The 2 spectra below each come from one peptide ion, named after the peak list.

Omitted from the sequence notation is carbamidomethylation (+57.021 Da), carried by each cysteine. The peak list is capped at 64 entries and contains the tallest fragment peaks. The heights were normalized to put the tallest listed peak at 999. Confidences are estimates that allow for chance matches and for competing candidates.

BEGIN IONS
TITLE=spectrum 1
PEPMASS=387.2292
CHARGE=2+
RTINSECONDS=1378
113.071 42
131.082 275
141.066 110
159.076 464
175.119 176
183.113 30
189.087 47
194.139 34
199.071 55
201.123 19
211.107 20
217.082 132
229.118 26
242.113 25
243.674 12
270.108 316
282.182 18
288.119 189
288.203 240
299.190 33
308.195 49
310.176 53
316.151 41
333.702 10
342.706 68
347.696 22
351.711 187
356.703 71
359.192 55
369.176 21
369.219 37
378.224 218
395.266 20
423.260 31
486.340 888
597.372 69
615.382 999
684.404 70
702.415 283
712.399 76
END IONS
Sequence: ASEVVLR, fairly high, 95%
Chemical formula: C33H60N10O11; Error: -0.6 ppm; Matched intensity: 91%
Matched peaks: 131.082 = a(2), 141.066 = b(2)-H2O, 159.076 = b(2), 175.119 = y(1), 189.087 = SE-CO internal, 199.071 = SE-H2O internal, 201.123 = EV-CO internal, 211.107 = EV-H2O internal, 217.082 = SE internal, 229.118 = EV internal, 243.674 = y(4)++, 270.108 = b(3)-H2O, 288.119 = b(3), 288.203 = y(2), 299.190 = y(5)-H2O++, 308.195 = y(5)++, 316.151 = SEV internal, 342.706 = y(6)-H2O++, 351.711 = y(6)++, 369.176 = b(4)-H2O, 378.224 = prec-H2O++, 486.340 = y(4), 597.372 = y(5)-H2O, 615.382 = y(5), 684.404 = y(6)-H2O, 702.415 = y(6)

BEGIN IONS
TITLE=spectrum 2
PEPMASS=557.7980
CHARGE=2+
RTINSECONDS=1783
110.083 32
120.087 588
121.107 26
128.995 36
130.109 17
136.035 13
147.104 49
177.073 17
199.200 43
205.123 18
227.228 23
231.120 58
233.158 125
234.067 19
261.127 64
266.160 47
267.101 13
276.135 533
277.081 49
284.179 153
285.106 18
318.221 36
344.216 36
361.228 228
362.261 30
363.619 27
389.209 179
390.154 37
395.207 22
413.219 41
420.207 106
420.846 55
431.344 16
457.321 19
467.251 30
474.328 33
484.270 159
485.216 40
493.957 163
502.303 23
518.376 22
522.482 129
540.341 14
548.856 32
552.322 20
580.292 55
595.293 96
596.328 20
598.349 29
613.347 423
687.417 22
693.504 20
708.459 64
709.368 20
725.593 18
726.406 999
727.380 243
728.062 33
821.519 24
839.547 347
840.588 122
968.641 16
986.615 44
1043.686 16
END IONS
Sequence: AGFIIEAEHK, fairly high, 90%
Chemical formula: C51H79N13O15; Error: -0.4 ppm; Matched intensity: 13%
Matched peaks: 266.160 = y(2)-H2O, 276.135 = b(3), 395.207 = y(3)-H2O, 413.219 = y(3), 502.303 = b(5), 595.293 = y(5)-H2O

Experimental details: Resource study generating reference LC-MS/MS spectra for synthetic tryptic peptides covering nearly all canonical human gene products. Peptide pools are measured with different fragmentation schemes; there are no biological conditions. Sample conditions: run type: standard. Fragmentation = HCD. Source: synthetic peptides.